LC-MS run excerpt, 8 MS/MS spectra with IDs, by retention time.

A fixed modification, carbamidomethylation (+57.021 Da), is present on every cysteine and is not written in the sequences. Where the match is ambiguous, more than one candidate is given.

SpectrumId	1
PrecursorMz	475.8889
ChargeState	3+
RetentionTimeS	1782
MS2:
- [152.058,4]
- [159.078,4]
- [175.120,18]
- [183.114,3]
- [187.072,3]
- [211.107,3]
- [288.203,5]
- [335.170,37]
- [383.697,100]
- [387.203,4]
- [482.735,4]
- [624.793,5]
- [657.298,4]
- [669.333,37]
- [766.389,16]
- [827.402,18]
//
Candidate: LNM[+15.9949]SHGTHDEIR
P(correct): 0.90
Monoisotopic mass: 1424.6467 Da | Bond coverage: 5 of 11 | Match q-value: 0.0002 | Source protein: Pyruvate kinase (pyk, Q5LMG3) | Organism: Ruegeria pomeroyi | Order taken from the database: L1-S4, G6-T7, H8-E10
Interpreted peaks:
- 159.08: int(GT)
- 175.12: y1
- 211.11: b2-NH3
- 288.20: y2
- 335.17: y5++
- 482.74: y8++
- 669.33: y5
- 827.40: y7

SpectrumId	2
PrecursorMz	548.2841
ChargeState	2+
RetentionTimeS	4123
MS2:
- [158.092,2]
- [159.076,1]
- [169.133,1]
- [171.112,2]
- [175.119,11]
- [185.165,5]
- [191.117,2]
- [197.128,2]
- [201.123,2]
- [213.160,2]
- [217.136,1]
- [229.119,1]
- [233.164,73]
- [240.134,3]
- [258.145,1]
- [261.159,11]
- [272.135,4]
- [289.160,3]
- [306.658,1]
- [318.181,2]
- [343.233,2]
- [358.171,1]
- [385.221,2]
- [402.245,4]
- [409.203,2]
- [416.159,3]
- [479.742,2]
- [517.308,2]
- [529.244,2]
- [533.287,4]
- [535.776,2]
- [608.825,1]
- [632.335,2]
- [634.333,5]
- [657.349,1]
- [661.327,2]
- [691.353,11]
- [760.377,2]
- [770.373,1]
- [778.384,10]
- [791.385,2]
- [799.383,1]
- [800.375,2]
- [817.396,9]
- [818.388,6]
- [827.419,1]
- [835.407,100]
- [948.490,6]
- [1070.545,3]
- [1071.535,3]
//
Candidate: FIGSGTMINR
P(correct): 0.99
Monoisotopic mass: 1094.5543 Da | Bond coverage: 9 of 9 | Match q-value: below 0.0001 | Source protein: Serine protease (SPO2645, Q5LQ51) | Organism: Ruegeria pomeroyi | Order taken from the database: none
Interpreted peaks:
- 158.09: y1-NH3
- 159.08: int(GT)
- 171.11: int(IG)
- 175.12: y1
- 233.16: a2
- 240.13: int(IGS-H2O)
- 258.15: int(IGS)
- 261.16: b2
- 272.14: y2-NH3
- 289.16: y2
- 318.18: b3
- 385.22: y3-NH3
- 402.25: y3
- 409.20: y8-H2O++
- 533.29: y4
- 634.33: y5
- 691.35: y6
- 760.38: y7-H2O
- 778.38: y7
- 817.40: y8-H2O
- 818.39: y8-NH3
- 835.41: y8
- 948.49: y9

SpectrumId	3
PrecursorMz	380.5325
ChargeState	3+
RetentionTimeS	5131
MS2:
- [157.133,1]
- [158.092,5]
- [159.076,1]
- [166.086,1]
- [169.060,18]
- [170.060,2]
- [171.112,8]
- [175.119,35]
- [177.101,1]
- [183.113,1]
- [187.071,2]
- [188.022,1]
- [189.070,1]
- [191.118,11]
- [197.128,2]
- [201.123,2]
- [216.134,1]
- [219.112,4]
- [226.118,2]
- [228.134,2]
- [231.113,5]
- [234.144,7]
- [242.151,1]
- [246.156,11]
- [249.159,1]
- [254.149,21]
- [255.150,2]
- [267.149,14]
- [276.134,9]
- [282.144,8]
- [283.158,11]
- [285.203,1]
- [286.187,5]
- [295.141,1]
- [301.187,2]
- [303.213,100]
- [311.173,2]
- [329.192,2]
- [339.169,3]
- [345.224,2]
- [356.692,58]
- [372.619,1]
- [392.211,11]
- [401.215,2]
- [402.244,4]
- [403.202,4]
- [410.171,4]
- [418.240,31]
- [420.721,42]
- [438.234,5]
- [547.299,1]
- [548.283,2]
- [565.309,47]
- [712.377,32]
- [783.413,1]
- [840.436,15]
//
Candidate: EGIGAFFDKR
P(correct): 0.99
Monoisotopic mass: 1138.5771 Da | Bond coverage: 8 of 9 | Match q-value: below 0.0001 | Source protein: Enoyl-CoA hydratase/isomerase family protein (SPO2787, Q5LPR2) | Organism: Ruegeria pomeroyi | Order taken from the database: E1-G2
Interpreted peaks:
- 158.09: y1-NH3
- 159.08: a2
- 169.06: b2-H2O
- 171.11: int(GI)
- 175.12: y1
- 187.07: b2
- 191.12: int(AF-CO)
- 219.11: int(AF)
- 228.13: int(GIG)
- 242.15: int(IGA)
- 276.13: int(GAF)
- 282.14: b3-H2O
- 283.16: y4++
- 285.20: y2-H2O
- 286.19: y2-NH3
- 303.21: y2
- 339.17: b4-H2O
- 356.69: y5++
- 392.21: y6++
- 401.22: y3-NH3
- 410.17: int(FFD)
- 418.24: y3
- 420.72: y7++
- 547.30: y4-H2O
- 548.28: y4-NH3
- 565.31: y4
- 712.38: y5
- 783.41: y6
- 840.44: y7

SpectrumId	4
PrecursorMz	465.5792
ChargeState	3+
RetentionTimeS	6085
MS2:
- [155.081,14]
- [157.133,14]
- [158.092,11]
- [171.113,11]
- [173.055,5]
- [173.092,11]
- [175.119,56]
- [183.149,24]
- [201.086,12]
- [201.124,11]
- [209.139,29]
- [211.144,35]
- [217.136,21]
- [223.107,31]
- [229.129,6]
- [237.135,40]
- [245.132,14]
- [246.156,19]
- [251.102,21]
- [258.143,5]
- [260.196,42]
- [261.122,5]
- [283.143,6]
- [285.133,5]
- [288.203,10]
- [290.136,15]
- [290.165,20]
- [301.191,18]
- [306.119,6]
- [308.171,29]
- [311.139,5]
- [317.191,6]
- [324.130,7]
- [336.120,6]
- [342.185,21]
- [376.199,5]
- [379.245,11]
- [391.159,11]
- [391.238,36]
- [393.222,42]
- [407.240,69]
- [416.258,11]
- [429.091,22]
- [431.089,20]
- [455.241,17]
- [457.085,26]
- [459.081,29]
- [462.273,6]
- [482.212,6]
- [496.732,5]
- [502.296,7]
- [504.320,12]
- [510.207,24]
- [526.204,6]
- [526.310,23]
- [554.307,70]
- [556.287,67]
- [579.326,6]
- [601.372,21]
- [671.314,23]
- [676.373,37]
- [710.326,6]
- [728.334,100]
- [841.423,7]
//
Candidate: HVAVFIGDYFAR
P(correct): 0.99
Monoisotopic mass: 1393.7143 Da | Bond coverage: 10 of 11 | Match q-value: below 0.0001 | Source protein: Peptidyl-dipeptidase, putative (SPO0414, Q5LWC8) | Organism: Ruegeria pomeroyi | Order taken from the database: H1-V2
Interpreted peaks:
- 158.09: y1-NH3
- 171.11: int(VA)
- 173.06: int(GD)
- 175.12: y1
- 209.14: a2
- 229.13: y2-NH3
- 237.14: b2
- 246.16: y2
- 283.14: int(YF-CO)
- 308.17: b3
- 311.14: int(YF)
- 336.12: int(GDY)
- 376.20: y3-NH3
- 379.25: a4
- 393.22: y3
- 407.24: b4
- 526.31: a5
- 554.31: b5
- 556.29: y4
- 671.31: y5
- 710.33: y6-H2O
- 728.33: y6
- 841.42: y7

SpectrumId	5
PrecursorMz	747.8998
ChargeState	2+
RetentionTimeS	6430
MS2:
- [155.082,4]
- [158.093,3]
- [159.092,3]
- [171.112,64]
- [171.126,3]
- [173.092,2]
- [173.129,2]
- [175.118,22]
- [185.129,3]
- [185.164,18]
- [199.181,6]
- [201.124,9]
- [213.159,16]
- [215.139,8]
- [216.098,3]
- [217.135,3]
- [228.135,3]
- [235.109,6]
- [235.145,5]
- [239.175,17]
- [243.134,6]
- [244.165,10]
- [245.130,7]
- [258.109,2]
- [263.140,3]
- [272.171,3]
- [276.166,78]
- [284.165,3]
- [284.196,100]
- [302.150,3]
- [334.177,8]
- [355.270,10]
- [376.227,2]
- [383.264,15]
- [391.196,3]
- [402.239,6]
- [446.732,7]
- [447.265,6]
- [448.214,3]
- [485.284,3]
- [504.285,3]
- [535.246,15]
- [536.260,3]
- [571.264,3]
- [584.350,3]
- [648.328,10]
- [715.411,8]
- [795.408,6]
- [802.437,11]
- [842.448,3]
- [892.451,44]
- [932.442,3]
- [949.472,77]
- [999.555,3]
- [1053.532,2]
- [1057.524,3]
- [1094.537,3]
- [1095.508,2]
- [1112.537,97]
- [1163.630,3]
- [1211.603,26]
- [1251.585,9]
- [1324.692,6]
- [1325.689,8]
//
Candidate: AVLVYGPFLSGDTR
P(correct): 0.99
Monoisotopic mass: 1493.7878 Da | Bond coverage: 11 of 13 | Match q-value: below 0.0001 | Source protein: Glycosyl transferase family 28 C-terminal domain-containing protein (SPO0555, Q5LVY9) | Organism: Ruegeria pomeroyi | Order taken from the database: A1-V2, P7-F8
Interpreted peaks:
- 155.08: int(GP)
- 158.09: y1-NH3
- 171.11: b2
- 173.13: int(LS-CO)
- 175.12: y1
- 185.16: int(VL-CO)
- 201.12: int(LS)
- 213.16: int(VL)
- 217.14: int(PF-CO)
- 235.15: int(VY-CO)
- 245.13: int(PF)
- 263.14: int(VY)
- 276.17: y2
- 284.20: b3
- 302.15: int(GPF)
- 355.27: a4
- 383.26: b4
- 391.20: y3
- 446.73: y8++
- 448.21: y4
- 535.25: y5
- 648.33: y6
- 892.45: y8
- 932.44: y9-NH3
- 949.47: y9
- 1095.51: y10-NH3
- 1112.54: y10
- 1211.60: y11
- 1324.69: y12
- 1325.69: y12 M+1

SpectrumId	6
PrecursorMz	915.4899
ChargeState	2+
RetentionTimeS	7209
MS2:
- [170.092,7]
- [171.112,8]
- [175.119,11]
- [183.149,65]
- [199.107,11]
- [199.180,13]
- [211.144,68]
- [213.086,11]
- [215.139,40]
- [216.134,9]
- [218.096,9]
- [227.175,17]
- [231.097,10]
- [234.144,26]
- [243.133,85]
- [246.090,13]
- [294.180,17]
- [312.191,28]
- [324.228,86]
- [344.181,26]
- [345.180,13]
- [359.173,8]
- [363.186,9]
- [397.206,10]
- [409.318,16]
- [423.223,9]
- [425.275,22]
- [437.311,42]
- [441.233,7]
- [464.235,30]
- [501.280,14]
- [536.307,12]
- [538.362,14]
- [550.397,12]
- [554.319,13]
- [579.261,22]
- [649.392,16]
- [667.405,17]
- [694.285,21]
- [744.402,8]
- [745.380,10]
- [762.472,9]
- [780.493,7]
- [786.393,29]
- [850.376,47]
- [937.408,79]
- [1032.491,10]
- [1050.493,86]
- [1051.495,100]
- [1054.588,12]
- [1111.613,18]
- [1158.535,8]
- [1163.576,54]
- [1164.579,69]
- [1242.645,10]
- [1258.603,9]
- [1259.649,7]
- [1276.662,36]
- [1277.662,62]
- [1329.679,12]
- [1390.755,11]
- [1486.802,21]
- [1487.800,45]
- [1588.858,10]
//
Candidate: IETPILILSGVDDTESK
P(correct): 0.99
Monoisotopic mass: 1828.9670 Da | Bond coverage: 13 of 16 | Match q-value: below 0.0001 | Source protein: DNA-binding response regulator CtrA (ctrA, Q5LST7) | Organism: Ruegeria pomeroyi | Order taken from the database: I1-E2, G10-V11, S16-K17
Interpreted peaks:
- 171.11: int(TP-CO)
- 183.15: int(PI-CO)
- 199.11: int(TP)
- 199.18: int(IL-CO)
- 211.14: int(PI)
- 213.09: int(ET-H2O)
- 215.14: a2
- 216.13: y2-H2O
- 227.18: int(IL)
- 231.10: int(ET)
- 234.14: y2
- 243.13: b2
- 294.18: int(TPI-H2O)
- 312.19: int(TPI)
- 324.23: int(PIL)
- 344.18: b3
- 345.18: y3-H2O
- 363.19: y3
- 423.22: b4-H2O
- 425.28: int(TPIL)
- 437.31: int(PILI)
- 441.23: b4
- 464.24: y4
- 536.31: b5-H2O
- 550.40: int(PILIL)
- 554.32: b5
- 579.26: y5
- 649.39: b6-H2O
- 667.41: b6
- 694.29: y6
- 762.47: b7-H2O
- 850.38: y8
- 937.41: y9
- 1032.49: y10-H2O
- 1050.49: y10
- 1051.50: y10 M+1
- 1163.58: y11
- 1164.58: y11 M+1
- 1276.66: y12
- 1486.80: y14

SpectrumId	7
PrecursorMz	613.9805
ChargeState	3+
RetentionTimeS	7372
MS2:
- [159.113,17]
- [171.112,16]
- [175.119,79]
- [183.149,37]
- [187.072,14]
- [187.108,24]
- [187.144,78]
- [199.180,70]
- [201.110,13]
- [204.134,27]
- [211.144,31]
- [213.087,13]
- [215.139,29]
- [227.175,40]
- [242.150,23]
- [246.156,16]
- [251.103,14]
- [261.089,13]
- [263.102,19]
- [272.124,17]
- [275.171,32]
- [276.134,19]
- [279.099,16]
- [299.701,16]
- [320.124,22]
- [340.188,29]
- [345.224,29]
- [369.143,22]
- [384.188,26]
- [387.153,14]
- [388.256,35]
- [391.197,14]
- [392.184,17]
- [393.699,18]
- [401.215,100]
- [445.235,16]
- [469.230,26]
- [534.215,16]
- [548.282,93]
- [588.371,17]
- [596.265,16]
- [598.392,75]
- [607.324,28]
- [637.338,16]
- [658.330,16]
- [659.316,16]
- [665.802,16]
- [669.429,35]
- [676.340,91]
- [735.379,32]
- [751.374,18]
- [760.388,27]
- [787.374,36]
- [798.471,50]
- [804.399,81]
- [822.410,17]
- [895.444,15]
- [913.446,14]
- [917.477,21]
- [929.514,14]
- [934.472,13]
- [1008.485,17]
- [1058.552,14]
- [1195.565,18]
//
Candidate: LLFDGVDYLQQFPER
P(correct): 0.99
Monoisotopic mass: 1838.9203 Da | Bond coverage: 9 of 14 | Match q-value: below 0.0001 | Source protein: Peptide/nickel/opine uptake family ABC transporter, permease protein (SPO2816, Q5LPN2) | Organism: Ruegeria pomeroyi | Order taken from the database: F3-V6, P13-E14
Interpreted peaks:
- 175.12: y1
- 199.18: a2
- 201.11: y3++
- 227.18: b2
- 272.12: int(DGV)
- 320.12: int(FDG)
- 384.19: y3-NH3
- 387.15: int(DGVD)
- 392.18: int(DYL)
- 393.70: y6-H2O++
- 401.22: y3
- 548.28: y4
- 658.33: y5-H2O
- 659.32: y5-NH3
- 676.34: y5
- 760.39: b7
- 787.37: y6-NH3
- 804.40: y6
- 917.48: y7
- 1195.57: y9

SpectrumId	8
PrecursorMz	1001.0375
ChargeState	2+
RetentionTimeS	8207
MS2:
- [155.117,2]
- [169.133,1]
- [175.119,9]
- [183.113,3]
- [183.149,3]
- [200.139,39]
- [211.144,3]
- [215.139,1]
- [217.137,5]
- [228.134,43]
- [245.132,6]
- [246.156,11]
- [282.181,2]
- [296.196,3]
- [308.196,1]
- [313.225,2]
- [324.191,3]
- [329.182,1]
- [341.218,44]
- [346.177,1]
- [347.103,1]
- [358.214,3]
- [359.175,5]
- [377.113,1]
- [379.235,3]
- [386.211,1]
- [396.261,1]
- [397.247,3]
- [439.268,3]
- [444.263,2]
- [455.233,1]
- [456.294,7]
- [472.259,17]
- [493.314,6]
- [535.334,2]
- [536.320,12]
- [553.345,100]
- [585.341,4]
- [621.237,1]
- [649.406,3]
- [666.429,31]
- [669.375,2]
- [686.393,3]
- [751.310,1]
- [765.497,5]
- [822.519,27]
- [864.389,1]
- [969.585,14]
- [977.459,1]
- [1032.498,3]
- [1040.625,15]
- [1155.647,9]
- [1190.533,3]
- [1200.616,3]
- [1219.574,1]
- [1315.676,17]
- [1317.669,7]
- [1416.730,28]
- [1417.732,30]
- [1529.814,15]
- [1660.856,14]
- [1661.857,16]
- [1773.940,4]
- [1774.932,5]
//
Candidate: NIIMLTCDAFGVLPPIAR
P(correct): 0.99
Monoisotopic mass: 2000.0587 Da | Bond coverage: 15 of 17 | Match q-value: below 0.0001 | Source protein: Phosphoenolpyruvate carboxykinase (ATP) (pckA, Q5LVJ2) | Organism: Ruegeria pomeroyi | Order taken from the database: N1-I2, P15-I16
Interpreted peaks:
- 175.12: y1
- 183.15: int(LP-CO)
- 200.14: a2
- 211.14: int(LP)
- 215.14: int(LT)
- 217.14: int(IM-CO)
- 228.13: b2
- 245.13: int(IM)
- 246.16: y2
- 282.18: int(PIA)
- 308.20: int(LPP)
- 313.23: a3
- 324.19: b3-NH3
- 341.22: b3
- 346.18: int(MLT)
- 347.10: int(CDA)
- 358.21: int(IIM)
- 377.11: int(TCD)
- 379.24: int(PPIA)
- 439.27: y4-NH3
- 444.26: a4
- 455.23: b4-NH3
- 456.29: y4
- 472.26: b4
- 536.32: y5-NH3
- 553.35: y5
- 585.34: b5
- 649.41: y6-NH3
- 666.43: y6
- 686.39: b6
- 765.50: y7
- 822.52: y8
- 969.59: y9
- 1040.63: y10
- 1155.65: y11
- 1315.68: y12
- 1416.73: y13
- 1417.73: y13 M+1
- 1529.81: y14
- 1660.86: y15
- 1661.86: y15 M+1
- 1773.94: y16
- 1774.93: y16 M+1

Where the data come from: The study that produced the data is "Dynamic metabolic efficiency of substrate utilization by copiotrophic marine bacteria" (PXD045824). The study covers Alteromonas macleodii and Ruegeria pomeroyi DSS-3. Conditions of this sample: strain: DSS-3; material: cells; medium: acetate. Cleaved with trypsin. Data were collected on Orbitrap Fusion.